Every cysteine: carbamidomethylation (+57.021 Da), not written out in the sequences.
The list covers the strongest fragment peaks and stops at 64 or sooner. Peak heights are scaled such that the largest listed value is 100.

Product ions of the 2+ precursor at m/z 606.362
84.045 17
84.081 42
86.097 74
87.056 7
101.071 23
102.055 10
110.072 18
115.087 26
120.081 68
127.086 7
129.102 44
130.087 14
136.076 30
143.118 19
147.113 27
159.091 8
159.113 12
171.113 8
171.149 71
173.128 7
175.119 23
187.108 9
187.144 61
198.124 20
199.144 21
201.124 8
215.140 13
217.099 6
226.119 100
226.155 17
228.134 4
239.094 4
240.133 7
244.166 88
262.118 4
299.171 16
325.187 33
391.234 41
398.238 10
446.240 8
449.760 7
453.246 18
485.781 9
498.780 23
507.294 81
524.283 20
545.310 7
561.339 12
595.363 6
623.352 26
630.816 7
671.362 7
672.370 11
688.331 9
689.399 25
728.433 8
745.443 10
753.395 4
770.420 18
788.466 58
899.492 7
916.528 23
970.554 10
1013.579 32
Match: VVPQVQAVFPK
How sure: very high
Modifications: none
Theoretical neutral mass: 1210.7074 Da
Protein's organism: Dreissena polymorpha
Peak identities:
PQ internal 226.119
y2 244.166
y9²⁺ 507.294
a2 171.149
immonium F 120.081
y7 788.466
y1-H2O 129.102
immonium K-NH3 84.081
y3 391.234
VPQ internal 325.187
y9 1013.579
y1 147.113
PQVQAV internal 623.352
y6 689.399
y9-NH3²⁺ 498.780
immonium Q 101.071
y8 916.528
b2 199.144
PQVQA internal 524.283
PQ-CO internal 198.124
AV-CO internal 143.118
PQVQ internal 453.246
immonium Q-NH3 84.045
y2-H2O 226.155
VQA internal 299.171
y1-NH3 130.087
y5 561.339
y6-NH3 672.370
VQAV internal 398.238
AV internal 171.113
QAVF internal 446.240
y8-NH3 899.492
QV internal 228.134

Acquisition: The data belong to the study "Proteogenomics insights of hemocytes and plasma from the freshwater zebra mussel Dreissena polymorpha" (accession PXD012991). Origin (species): Dreissena polymorpha. enzyme=trypsin. Mass spectrometer used: Q Exactive.